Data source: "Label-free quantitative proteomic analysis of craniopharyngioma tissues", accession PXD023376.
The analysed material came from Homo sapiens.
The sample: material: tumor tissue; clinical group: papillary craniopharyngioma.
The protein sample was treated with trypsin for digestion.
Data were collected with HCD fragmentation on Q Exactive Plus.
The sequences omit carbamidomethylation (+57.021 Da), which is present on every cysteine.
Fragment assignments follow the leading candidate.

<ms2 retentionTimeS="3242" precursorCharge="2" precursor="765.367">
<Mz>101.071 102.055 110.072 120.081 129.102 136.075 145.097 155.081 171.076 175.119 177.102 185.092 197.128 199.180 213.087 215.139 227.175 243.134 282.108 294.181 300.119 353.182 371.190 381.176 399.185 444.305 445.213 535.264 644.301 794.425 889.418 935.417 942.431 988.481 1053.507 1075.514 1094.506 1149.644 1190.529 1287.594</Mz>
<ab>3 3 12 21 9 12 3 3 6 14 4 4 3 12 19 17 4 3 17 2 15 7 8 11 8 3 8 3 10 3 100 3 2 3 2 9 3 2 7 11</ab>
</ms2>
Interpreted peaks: [(101.071, "imm Q"), (102.055, "a1"), (175.119, "y1"), (185.092, "int. PD-28"), (197.128, "int. VP"), (213.087, "int. PD"), (215.139, "a2"), (243.134, "b2"), (282.108, "int. PDS-18"), (300.119, "int. PDS"), (399.185, "int. PDSV"), (445.213, "y7^2"), (535.264, "y4"), (644.301, "y11^2"), (889.418, "y7"), (988.481, "y8"), (1075.514, "y9"), (1287.594, "y11")]
Proposed peptides: {"ELPDSVPQECTVR": 0.99}
PTMs: only the fixed ones; Chemical formula: C63H104N18O24S; Share of listed intensity explained: 64%; Backbone bonds with an ion: 6 of 12; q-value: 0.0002; Protein match: Myoferlin (MYOF, Q9NZM1); Precursor neutral mass: 1528.719 Da; Order not fixed by the main ion series: E1-L2, P3-D4, P7-E9, C10-V12